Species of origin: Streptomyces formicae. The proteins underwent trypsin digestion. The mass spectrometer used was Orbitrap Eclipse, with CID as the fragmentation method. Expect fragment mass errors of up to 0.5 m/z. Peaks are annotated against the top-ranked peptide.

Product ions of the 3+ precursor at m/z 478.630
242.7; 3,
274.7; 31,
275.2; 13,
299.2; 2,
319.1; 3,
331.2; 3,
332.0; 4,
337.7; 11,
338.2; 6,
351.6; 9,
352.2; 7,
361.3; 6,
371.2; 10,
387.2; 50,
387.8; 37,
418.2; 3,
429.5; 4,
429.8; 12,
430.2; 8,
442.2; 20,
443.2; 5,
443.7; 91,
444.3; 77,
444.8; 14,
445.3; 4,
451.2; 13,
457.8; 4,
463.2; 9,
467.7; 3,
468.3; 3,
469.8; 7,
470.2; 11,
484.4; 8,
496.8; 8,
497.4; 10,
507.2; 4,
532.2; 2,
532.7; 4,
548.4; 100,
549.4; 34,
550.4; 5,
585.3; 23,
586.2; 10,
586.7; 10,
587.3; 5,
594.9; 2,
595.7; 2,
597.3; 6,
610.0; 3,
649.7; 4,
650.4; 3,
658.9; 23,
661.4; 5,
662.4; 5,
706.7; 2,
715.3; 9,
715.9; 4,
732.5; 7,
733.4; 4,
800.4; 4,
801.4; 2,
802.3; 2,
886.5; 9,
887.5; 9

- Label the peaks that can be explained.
  y1 +K[TMTpro] 451.2 | y2 +P 548.4 | y2^2 274.7 | y3 +L 661.4 | y4 +A 732.5 | y6^2 +PY 496.8 | b1 +[TMTpro]-H 442.2 | b3^2 +PY 351.6 | b4^2 +A 387.2 | b5 +L 886.5 | b5^2 443.7 | b1+i 443.2 | y2+i 549.4 | y4+i 733.4

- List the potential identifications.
  [TMTpro]-HPYALPK[TMTpro] (confident, 99%)

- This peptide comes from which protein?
  Membrane protein (KY5_2048, A0A291Q6C9), residues 329 to 335.

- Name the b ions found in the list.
  b1, b3, b4 and b5.